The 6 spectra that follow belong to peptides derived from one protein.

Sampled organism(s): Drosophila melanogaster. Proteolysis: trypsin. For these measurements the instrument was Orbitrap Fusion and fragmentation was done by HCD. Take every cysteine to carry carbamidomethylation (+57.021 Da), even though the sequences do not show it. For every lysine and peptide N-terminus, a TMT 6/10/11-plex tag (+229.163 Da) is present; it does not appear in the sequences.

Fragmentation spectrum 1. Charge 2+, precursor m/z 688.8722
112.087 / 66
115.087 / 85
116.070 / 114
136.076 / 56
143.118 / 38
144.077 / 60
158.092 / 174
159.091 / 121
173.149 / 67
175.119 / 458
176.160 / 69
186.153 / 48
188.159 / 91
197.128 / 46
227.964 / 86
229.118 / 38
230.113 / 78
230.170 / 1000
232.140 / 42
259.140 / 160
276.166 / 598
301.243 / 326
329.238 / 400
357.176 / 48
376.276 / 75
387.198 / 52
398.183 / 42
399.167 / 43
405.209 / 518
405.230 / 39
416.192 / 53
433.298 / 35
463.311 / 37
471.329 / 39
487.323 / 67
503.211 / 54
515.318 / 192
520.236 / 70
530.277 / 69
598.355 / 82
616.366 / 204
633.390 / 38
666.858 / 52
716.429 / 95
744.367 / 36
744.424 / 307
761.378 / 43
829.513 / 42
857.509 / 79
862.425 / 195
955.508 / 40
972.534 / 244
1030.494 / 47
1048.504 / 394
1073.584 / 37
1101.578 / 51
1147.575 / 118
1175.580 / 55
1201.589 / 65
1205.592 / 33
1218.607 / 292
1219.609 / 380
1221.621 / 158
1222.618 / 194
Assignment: VWTQIDETR
Estimated probability: 0.99
Also possible: nothing close
Explained peaks:
112.087 / 66 Imm-R-NH3
115.087 / 85 ?
116.070 / 114 ?
136.076 / 56 ?
143.118 / 38 ?
144.077 / 60 ?
158.092 / 174 y1-NH3
159.091 / 121 Imm-W
173.149 / 67 ?
175.119 / 458 y1
176.160 / 69 ?
186.153 / 48 ?
188.159 / 91 ?
197.128 / 46 ?
227.964 / 86 ?
229.118 / 38 ID internal
230.113 / 78 TQ internal
230.170 / 1000 whole tag
232.140 / 42 ?
259.140 / 160 y2-NH3
276.166 / 598 y2
301.243 / 326 a1
329.238 / 400 b1
357.176 / 48 QID internal
376.276 / 75 ?
387.198 / 52 y3-H2O
398.183 / 42 WTQ-H2O internal
399.167 / 43 ?
405.209 / 518 y3
405.230 / 39 ?
416.192 / 53 WTQ internal
433.298 / 35 ?
463.311 / 37 ?
471.329 / 39 ?
487.323 / 67 a2
503.211 / 54 y4-NH3
515.318 / 192 b2
520.236 / 70 y4
530.277 / 69 ?
598.355 / 82 b3-H2O
616.366 / 204 b3
633.390 / 38 ?
666.858 / 52 ?
716.429 / 95 a4
744.367 / 36 ?
744.424 / 307 b4
761.378 / 43 y6
829.513 / 42 a5
857.509 / 79 b5
862.425 / 195 y7
955.508 / 40 b6-NH3
972.534 / 244 b6
1030.494 / 47 y8-H2O
1048.504 / 394 y8
1073.584 / 37 a7
1101.578 / 51 b7
1147.575 / 118 ?
1175.580 / 55 ?
1201.589 / 65 ?
1205.592 / 33 ?
1218.607 / 292 ?
1219.609 / 380 ?
1221.621 / 158 ?
1222.618 / 194 ?

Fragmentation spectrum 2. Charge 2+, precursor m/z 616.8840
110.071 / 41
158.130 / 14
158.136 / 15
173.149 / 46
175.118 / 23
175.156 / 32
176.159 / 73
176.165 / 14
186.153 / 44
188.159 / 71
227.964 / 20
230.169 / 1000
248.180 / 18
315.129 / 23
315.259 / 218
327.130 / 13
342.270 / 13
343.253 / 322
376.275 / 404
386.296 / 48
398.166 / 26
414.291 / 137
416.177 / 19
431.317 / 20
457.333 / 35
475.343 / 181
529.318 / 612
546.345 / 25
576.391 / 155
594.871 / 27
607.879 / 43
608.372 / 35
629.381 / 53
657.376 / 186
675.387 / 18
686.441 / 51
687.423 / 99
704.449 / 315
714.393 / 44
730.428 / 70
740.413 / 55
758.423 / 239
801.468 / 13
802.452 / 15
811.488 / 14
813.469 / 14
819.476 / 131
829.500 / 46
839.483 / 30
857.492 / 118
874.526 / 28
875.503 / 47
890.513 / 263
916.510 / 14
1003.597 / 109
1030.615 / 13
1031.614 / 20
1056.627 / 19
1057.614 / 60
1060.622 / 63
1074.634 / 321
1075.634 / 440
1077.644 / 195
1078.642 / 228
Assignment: LADQTVK
Estimated probability: 0.99
Also possible: nothing close
Explained peaks:
110.071 / 41 ?
158.130 / 14 ?
158.136 / 15 ?
173.149 / 46 ?
175.118 / 23 ?
175.156 / 32 ?
176.159 / 73 ?
176.165 / 14 ?
186.153 / 44 ?
188.159 / 71 ?
227.964 / 20 ?
230.169 / 1000 whole tag
248.180 / 18 ?
315.129 / 23 ADQ internal
315.259 / 218 a1
327.130 / 13 ?
342.270 / 13 ?
343.253 / 322 b1
376.275 / 404 y1
386.296 / 48 a2
398.166 / 26 ?
414.291 / 137 b2
416.177 / 19 ADQT internal
431.317 / 20 ?
457.333 / 35 y2-H2O
475.343 / 181 y2
529.318 / 612 b3
546.345 / 25 ?
576.391 / 155 y3
594.871 / 27 ?
607.879 / 43 precursor-H2O^2+
608.372 / 35 precursor-NH3^2+
629.381 / 53 a4
657.376 / 186 b4
675.387 / 18 ?
686.441 / 51 y4-H2O
687.423 / 99 y4-NH3
704.449 / 315 y4
714.393 / 44 ?
730.428 / 70 a5
740.413 / 55 b5-H2O
758.423 / 239 b5
801.468 / 13 y5-H2O
802.452 / 15 y5-NH3
811.488 / 14 ?
813.469 / 14 ?
819.476 / 131 y5
829.500 / 46 a6
839.483 / 30 b6-H2O
857.492 / 118 b6
874.526 / 28 ?
875.503 / 47 ?
890.513 / 263 y6
916.510 / 14 ?
1003.597 / 109 ?
1030.615 / 13 ?
1031.614 / 20 ?
1056.627 / 19 ?
1057.614 / 60 ?
1060.622 / 63 ?
1074.634 / 321 ?
1075.634 / 440 ?
1077.644 / 195 ?
1078.642 / 228 ?

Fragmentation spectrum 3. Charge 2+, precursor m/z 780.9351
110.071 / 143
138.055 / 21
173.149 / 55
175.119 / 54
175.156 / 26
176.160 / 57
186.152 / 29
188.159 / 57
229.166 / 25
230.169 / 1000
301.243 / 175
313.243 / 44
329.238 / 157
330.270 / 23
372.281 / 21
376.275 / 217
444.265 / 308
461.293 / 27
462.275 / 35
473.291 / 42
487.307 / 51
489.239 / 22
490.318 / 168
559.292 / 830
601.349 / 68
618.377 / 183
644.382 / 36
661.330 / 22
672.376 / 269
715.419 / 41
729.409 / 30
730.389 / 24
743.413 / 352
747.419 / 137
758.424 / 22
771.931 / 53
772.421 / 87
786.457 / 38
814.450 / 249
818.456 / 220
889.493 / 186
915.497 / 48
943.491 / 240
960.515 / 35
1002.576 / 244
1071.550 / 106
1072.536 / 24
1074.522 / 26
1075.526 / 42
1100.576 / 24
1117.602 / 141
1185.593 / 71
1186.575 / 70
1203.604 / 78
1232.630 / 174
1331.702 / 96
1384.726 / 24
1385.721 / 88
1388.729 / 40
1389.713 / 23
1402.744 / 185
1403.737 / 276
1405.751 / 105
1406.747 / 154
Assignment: VDDLAAEQNK
Estimated probability: 0.99
Also possible: nothing close
Explained peaks:
110.071 / 143 ?
138.055 / 21 ?
173.149 / 55 ?
175.119 / 54 ?
175.156 / 26 ?
176.160 / 57 ?
186.152 / 29 ?
188.159 / 57 ?
229.166 / 25 ?
230.169 / 1000 whole tag
301.243 / 175 a1
313.243 / 44 ?
329.238 / 157 b1
330.270 / 23 ?
372.281 / 21 ?
376.275 / 217 y1
444.265 / 308 b2
461.293 / 27 ?
462.275 / 35 ?
473.291 / 42 y2-NH3
487.307 / 51 ?
489.239 / 22 ?
490.318 / 168 y2
559.292 / 830 b3
601.349 / 68 y3-NH3
618.377 / 183 y3
644.382 / 36 a4
661.330 / 22 ?
672.376 / 269 b4
715.419 / 41 a5
729.409 / 30 y4-H2O
730.389 / 24 y4-NH3
743.413 / 352 b5
747.419 / 137 y4
758.424 / 22 ?
771.931 / 53 precursor-H2O^2+
772.421 / 87 precursor-NH3^2+
786.457 / 38 a6
814.450 / 249 b6
818.456 / 220 y5
889.493 / 186 y6
915.497 / 48 a7
943.491 / 240 b7
960.515 / 35 ?
1002.576 / 244 y7
1071.550 / 106 b8
1072.536 / 24 ?
1074.522 / 26 ?
1075.526 / 42 ?
1100.576 / 24 y8-NH3
1117.602 / 141 y8
1185.593 / 71 b9
1186.575 / 70 ?
1203.604 / 78 ?
1232.630 / 174 y9
1331.702 / 96 ?
1384.726 / 24 ?
1385.721 / 88 ?
1388.729 / 40 ?
1389.713 / 23 ?
1402.744 / 185 ?
1403.737 / 276 ?
1405.751 / 105 ?
1406.747 / 154 ?

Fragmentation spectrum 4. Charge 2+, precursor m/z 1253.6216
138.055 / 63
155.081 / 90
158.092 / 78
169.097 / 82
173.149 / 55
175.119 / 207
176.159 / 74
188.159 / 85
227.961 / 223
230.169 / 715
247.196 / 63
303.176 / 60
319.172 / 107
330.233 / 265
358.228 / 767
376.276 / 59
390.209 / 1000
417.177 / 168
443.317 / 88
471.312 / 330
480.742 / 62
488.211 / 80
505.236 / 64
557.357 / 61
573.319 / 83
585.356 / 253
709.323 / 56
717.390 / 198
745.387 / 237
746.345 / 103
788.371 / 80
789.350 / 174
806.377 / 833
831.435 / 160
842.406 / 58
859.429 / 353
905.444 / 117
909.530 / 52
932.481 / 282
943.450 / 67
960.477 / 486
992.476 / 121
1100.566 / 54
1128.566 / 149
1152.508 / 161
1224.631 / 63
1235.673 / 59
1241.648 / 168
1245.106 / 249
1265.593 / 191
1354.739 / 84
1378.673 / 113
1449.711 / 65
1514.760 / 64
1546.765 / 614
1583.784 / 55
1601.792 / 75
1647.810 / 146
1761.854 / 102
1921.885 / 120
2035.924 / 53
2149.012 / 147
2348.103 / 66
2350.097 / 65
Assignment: QLNCNTPALLCSVPGFDASGR
Estimated probability: 0.99
Also possible: nothing close
Explained peaks:
138.055 / 63 ?
155.081 / 90 PG internal
158.092 / 78 y1-NH3
169.097 / 82 PA internal
173.149 / 55 ?
175.119 / 207 y1
176.159 / 74 ?
188.159 / 85 ?
227.961 / 223 ?
230.169 / 715 whole tag
247.196 / 63 ?
303.176 / 60 ?
319.172 / 107 y3
330.233 / 265 a1
358.228 / 767 b1
376.276 / 59 ?
390.209 / 1000 y4
417.177 / 168 PGFD internal
443.317 / 88 a2
471.312 / 330 b2
480.742 / 62 ?
488.211 / 80 y5-NH3
505.236 / 64 y5
557.357 / 61 a3
573.319 / 83 ?
585.356 / 253 b3
709.323 / 56 y7
717.390 / 198 a4
745.387 / 237 b4
746.345 / 103 ?
788.371 / 80 y8-H2O
789.350 / 174 y8-NH3
806.377 / 833 y8
831.435 / 160 a5
842.406 / 58 b5-NH3
859.429 / 353 b5
905.444 / 117 y9
909.530 / 52 ?
932.481 / 282 a6
943.450 / 67 b6-NH3
960.477 / 486 b6
992.476 / 121 y10
1100.566 / 54 a8
1128.566 / 149 b8
1152.508 / 161 y11
1224.631 / 63 b9-NH3
1235.673 / 59 ?
1241.648 / 168 b9
1245.106 / 249 precursor-NH3^2+
1265.593 / 191 y12
1354.739 / 84 b10
1378.673 / 113 y13
1449.711 / 65 y14
1514.760 / 64 b11
1546.765 / 614 y15
1583.784 / 55 b12-H2O
1601.792 / 75 b12
1647.810 / 146 y16
1761.854 / 102 y17
1921.885 / 120 y18
2035.924 / 53 y19
2149.012 / 147 y20
2348.103 / 66 ?
2350.097 / 65 ?

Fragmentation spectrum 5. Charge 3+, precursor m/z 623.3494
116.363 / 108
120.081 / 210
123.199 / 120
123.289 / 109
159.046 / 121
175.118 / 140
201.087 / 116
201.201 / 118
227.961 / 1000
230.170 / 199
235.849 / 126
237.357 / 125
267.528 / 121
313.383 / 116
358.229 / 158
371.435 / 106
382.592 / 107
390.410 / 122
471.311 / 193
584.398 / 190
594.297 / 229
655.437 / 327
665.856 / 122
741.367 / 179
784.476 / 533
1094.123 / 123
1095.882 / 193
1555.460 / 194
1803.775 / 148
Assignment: QLIAEVMLFSQGFR
Estimated probability: 0.99
Also possible: nothing close
Explained peaks:
116.363 / 108 ?
120.081 / 210 Imm-F
123.199 / 120 ?
123.289 / 109 ?
159.046 / 121 ?
175.118 / 140 y1
201.087 / 116 ?
201.201 / 118 ?
227.961 / 1000 ?
230.170 / 199 whole tag
235.849 / 126 ?
237.357 / 125 ?
267.528 / 121 ?
313.383 / 116 ?
358.229 / 158 b1
371.435 / 106 ?
382.592 / 107 ?
390.410 / 122 ?
471.311 / 193 b2
584.398 / 190 b3
594.297 / 229 y5
655.437 / 327 b4
665.856 / 122 ?
741.367 / 179 y6
784.476 / 533 b5
1094.123 / 123 ?
1095.882 / 193 ?
1555.460 / 194 ?
1803.775 / 148 ?

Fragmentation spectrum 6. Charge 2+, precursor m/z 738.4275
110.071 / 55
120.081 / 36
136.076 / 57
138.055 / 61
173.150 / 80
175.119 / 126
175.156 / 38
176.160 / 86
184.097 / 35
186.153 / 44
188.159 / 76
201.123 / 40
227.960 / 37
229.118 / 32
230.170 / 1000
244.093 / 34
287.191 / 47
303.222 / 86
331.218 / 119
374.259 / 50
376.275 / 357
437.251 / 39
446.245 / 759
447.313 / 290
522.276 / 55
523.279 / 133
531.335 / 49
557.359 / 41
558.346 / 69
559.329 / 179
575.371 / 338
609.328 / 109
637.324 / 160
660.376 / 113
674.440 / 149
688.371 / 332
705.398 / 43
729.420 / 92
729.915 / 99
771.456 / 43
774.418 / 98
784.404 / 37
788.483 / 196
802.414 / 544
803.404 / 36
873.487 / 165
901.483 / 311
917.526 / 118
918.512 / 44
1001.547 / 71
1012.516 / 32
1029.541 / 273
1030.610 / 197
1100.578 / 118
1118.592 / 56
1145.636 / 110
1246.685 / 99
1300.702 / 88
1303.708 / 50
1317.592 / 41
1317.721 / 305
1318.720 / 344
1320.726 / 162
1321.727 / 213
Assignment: TDLENVQAK
Estimated probability: 0.99
Also possible: nothing close
Explained peaks:
110.071 / 55 ?
120.081 / 36 ?
136.076 / 57 ?
138.055 / 61 ?
173.150 / 80 ?
175.119 / 126 ?
175.156 / 38 ?
176.160 / 86 ?
184.097 / 35 ?
186.153 / 44 ?
188.159 / 76 ?
201.123 / 40 DL-CO internal
227.960 / 37 ?
229.118 / 32 DL internal
230.170 / 1000 whole tag
244.093 / 34 EN internal
287.191 / 47 ?
303.222 / 86 a1
331.218 / 119 b1
374.259 / 50 ?
376.275 / 357 y1
437.251 / 39 ?
446.245 / 759 b2
447.313 / 290 y2
522.276 / 55 ?
523.279 / 133 ?
531.335 / 49 a3
557.359 / 41 y3-H2O
558.346 / 69 y3-NH3
559.329 / 179 b3
575.371 / 338 y3
609.328 / 109 ?
637.324 / 160 ?
660.376 / 113 a4
674.440 / 149 y4
688.371 / 332 b4
705.398 / 43 ?
729.420 / 92 precursor-H2O^2+
729.915 / 99 precursor-NH3^2+
771.456 / 43 y5-NH3
774.418 / 98 a5
784.404 / 37 b5-H2O
788.483 / 196 y5
802.414 / 544 b5
803.404 / 36 ?
873.487 / 165 a6
901.483 / 311 b6
917.526 / 118 y6
918.512 / 44 ?
1001.547 / 71 a7
1012.516 / 32 b7-NH3
1029.541 / 273 b7
1030.610 / 197 y7
1100.578 / 118 b8
1118.592 / 56 ?
1145.636 / 110 y8
1246.685 / 99 ?
1300.702 / 88 ?
1303.708 / 50 ?
1317.592 / 41 ?
1317.721 / 305 ?
1318.720 / 344 ?
1320.726 / 162 ?
1321.727 / 213 ?

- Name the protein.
  Dynein heavy chain, cytoplasmic (Dhc64C, P37276).